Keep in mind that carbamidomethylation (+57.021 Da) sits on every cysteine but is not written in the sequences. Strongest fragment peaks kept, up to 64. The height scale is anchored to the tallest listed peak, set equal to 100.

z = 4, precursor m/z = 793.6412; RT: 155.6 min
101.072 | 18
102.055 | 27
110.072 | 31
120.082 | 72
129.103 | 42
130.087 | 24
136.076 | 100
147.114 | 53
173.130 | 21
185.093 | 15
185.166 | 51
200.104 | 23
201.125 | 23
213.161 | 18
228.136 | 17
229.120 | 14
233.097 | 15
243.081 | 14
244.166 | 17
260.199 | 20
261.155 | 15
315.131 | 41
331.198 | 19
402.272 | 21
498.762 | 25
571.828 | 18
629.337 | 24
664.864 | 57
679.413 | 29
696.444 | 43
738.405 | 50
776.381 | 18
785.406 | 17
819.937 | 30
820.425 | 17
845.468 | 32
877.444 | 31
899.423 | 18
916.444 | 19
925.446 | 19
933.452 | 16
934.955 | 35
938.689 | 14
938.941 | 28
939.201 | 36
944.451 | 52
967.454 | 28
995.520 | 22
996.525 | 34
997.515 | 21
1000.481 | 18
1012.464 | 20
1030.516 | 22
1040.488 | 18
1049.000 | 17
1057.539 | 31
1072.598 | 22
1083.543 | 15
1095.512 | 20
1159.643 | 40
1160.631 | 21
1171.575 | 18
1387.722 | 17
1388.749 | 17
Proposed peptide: EPETRYSVLNNDDYFADVSPLRATSPSK (90%)
PTMs: none
Matched intensity: 41%
Source protein: Lysine-rich nucleolar protein 1 (KNOP1, Q1ED39)
Protein positions: 24-51
Taxon: Homo sapiens
Neutral mass: 3170.536 Da
Peak identities: 102.055 is a1; 120.082 is F immonium; 129.103 is y1-H2O; 130.087 is y1-NH3; 136.076 is Y immonium; 147.114 is y1; 331.198 is y3; 571.828 is y11(2+); 629.337 is y12(2+); 664.864 is y13(2+); 738.405 is y14(2+); 819.937 is y15(2+); 877.444 is y16(2+); 934.955 is y17(2+); 944.451 is b8-H2O; 1040.488 is y19-NH3(2+); 1049.000 is y19(2+); 1057.539 is b9-H2O; 1171.575 is b10-H2O

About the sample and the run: Derived from Homo sapiens. The sample: method: Q Exactive, LC-MS/MS. Digestion of the proteins employed trypsin. MS/MS fragmentation: HCD.